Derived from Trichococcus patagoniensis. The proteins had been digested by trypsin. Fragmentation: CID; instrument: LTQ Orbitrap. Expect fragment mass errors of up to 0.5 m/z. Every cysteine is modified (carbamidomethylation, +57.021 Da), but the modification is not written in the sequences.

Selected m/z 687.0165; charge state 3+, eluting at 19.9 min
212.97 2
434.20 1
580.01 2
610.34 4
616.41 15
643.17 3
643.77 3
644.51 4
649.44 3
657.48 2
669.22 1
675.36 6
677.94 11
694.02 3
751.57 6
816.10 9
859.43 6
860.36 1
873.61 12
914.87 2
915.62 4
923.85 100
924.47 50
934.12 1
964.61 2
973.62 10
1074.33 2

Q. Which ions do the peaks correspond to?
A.
ion	m/z
y_9++	580.01
y_10++ +E	644.51
y_11++ +V	694.02
y_12++ +D	751.57
y_13++ +E	816.10
y_14++ +D	873.61
y_15++ +T	923.85
y_15+++	616.41
y_16++ +V	973.62
y_16+++	649.44
y_15-H2O++	914.87

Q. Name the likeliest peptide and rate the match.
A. {"IVTDEDVENNLKEKQER": 0.99}

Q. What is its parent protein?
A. Trigger factor (tig, A0A2T5ILQ5), residues 132 to 148.

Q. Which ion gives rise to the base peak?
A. You are looking at y_15++ at m/z 923.85, which corresponds to the last 15 residues (TDEDVENNLKEKQER), charge 2+.

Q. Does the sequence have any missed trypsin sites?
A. missed=2; after K12 and K14.